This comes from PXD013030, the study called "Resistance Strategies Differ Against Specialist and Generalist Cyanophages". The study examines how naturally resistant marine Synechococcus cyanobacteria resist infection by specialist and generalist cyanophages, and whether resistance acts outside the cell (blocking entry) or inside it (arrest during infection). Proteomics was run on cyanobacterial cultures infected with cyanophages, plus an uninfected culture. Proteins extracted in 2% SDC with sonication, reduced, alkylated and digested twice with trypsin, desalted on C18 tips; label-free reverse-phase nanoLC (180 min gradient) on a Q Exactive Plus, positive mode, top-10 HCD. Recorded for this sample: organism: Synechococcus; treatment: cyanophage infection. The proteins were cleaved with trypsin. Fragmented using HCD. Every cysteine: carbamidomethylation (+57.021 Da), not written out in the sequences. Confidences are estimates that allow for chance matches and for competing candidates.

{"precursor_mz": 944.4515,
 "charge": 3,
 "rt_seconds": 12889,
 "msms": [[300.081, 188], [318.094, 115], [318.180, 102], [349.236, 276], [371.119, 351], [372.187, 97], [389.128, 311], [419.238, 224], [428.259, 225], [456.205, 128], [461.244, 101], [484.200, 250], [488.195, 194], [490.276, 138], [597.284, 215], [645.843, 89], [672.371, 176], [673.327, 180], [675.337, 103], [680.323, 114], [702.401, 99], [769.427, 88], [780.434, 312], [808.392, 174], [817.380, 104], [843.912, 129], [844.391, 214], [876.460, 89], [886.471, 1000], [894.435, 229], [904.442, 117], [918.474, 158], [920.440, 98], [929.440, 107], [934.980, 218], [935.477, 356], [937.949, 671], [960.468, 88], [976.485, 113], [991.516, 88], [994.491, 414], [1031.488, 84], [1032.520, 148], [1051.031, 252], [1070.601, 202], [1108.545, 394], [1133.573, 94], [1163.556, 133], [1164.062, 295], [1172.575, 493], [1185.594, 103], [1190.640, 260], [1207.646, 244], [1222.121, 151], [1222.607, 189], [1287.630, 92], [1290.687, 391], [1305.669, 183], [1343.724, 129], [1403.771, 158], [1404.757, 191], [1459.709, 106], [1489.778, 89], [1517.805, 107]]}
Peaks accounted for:
y8-H2O	886.471
y18^2+	937.949
y22^2+	1172.575
y19^2+	994.491
y21^2+	1108.545
b4-H2O	371.119
b4	389.128
y22-NH3^2+	1164.062
y20^2+	1051.031
y17^2+	894.435
y3	419.238
b5	488.195
b3-H2O	300.081
y15^2+	808.392
y4	490.276
y16^2+	843.912
b3	318.094
y18-NH3^2+	929.440
y11	1185.594
y9	991.516
Matches:
1) DDSAVQDLLSTATSNQGHSSDIVAPFR, 0.99
Calculated mass: 2830.3369 Da
Precursor mass error: -1.5 ppm
Cleavages seen: 14 of 26
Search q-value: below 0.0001
Residues the ladder does not order: D1-S3, T13-Q16, G17-H18, S19-V23, P25-R27